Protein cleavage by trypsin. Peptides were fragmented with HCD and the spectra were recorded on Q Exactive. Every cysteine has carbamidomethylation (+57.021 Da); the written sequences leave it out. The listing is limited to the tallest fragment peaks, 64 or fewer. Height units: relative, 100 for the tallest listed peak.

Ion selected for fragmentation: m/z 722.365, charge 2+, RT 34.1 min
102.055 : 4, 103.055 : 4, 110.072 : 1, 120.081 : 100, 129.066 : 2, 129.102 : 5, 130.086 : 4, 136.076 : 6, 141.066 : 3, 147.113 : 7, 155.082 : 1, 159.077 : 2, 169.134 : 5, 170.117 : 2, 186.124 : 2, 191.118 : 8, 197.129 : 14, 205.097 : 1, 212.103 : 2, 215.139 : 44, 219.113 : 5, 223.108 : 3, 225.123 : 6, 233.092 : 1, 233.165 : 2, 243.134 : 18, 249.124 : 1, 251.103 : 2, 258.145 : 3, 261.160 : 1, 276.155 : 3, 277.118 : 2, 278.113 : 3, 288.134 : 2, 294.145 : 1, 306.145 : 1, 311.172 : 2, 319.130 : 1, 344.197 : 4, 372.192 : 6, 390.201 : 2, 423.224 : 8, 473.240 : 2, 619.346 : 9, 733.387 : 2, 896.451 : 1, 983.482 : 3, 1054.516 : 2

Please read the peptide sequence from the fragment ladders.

For precursor m/z 722.365 and charge 2+: neutral mass 1442.715 Da.

y ladder as read from the C-terminus, with water plus a proton (19.018) as the base:
y1 147.113: +128.095 = K
y2 276.155: +129.042 = E
y3 423.224: +147.069 = F
y5 619.346: +196.122 = perhaps P + V (order unknown)
y6 733.387: +114.041 = N
y7 896.451: +163.064 = Y
y8 983.482: +87.031 = S
y9 1054.516: +71.034 = A
What is left from the last y ion to MH+: 389.21 = an unresolved gap

The b ions, taken from the N-terminus, build up from a proton (1.007):
b2 243.134: +242.127 = perhaps E + L/I, or K + N (order unknown)
b3 390.201: +147.067 = F

These singly charged ions give only part of the sequence: [242.127]FASYN[196.122]FEK.

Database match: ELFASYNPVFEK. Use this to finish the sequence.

Gap 242.127 -> EL (242.127)
Gap 196.122 -> PV (196.121)
Its calculated mass is 1442.708 Da, and the precursor gives 1442.715.

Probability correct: 99%
Identified fragments:
102.06,a1
120.08,F immonium
129.10,y1-H2O
130.09,y1-NH3
136.08,Y immonium
141.07,AS-H2O internal
147.11,y1
159.08,AS internal
169.13,PV-CO internal
191.12,FA-CO internal
197.13,PV internal
212.10,NP internal
215.14,a2
219.11,FA internal
223.11,SY-CO internal
225.12,b2-H2O
233.09,SY-H2O internal
233.17,LF-CO internal
243.13,b2
249.12,FE-CO internal
251.10,SY internal
258.15,y2-H2O
261.16,LF internal
276.16,y2
277.12,FE internal
278.11,YN internal
288.13,FAS-H2O internal
306.15,FAS internal
311.17,NPV internal
344.20,PVF internal
372.19,b3-H2O
390.20,b3
423.22,y3
473.24,PVFE internal
619.35,y5
733.39,y6
896.45,y7
983.48,y8
1054.52,y9